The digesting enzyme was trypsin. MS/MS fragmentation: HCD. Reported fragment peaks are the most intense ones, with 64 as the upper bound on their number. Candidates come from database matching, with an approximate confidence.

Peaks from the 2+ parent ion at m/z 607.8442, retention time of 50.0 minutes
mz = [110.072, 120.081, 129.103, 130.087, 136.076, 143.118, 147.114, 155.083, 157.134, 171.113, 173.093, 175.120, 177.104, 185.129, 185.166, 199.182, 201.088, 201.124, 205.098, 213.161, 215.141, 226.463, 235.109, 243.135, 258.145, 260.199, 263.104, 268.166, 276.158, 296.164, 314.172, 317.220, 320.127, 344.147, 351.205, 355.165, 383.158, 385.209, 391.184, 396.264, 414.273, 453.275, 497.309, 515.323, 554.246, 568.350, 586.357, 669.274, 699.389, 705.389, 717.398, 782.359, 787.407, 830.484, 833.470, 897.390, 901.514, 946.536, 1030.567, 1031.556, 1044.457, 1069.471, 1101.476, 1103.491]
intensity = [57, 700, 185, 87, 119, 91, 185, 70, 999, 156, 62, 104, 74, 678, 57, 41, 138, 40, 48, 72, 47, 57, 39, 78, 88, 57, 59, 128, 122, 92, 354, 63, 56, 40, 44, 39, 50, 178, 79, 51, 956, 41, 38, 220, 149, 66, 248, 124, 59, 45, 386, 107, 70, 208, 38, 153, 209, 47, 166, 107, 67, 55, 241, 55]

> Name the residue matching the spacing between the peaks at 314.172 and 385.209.
The residue mass of alanine (A) is 71.037, which matches the gap of 71.037.

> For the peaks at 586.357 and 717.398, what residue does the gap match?
The match is methionine (M): gap 131.041, residue mass 131.040.

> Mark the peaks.
157.134 a2, 414.273 y4, 185.129 b2, 717.398 y7, 314.172 b3, 586.357 y6, 515.323 y5, 901.514 y9, 830.484 y8, 147.114 y1, 129.103 y1-18, 385.209 b4, 1030.567 y10, 201.088 int EA, 268.166 int PGL, 296.164 b3-18, 130.087 y1-17, 243.135 int LE, 155.083 int PG, 568.350 y6-18, 317.220 y3, 173.093 int AT, 699.389 y7-18, 260.199 y2, 396.264 y4-18, 215.141 int LE-28, 497.309 y5-18

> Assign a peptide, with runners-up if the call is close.
ALEALMATPGLK, very high, 99%
Further peaks fit a co-eluting peptide: IGFDLDYDEK, 2+, precursor 607.78. Ions: 171.113 b2, 276.158 y2, 391.184 y3, 554.246 y4, 669.274 y5, 782.359 y6, 897.390 y7, 1044.457 y8, 1101.476 y9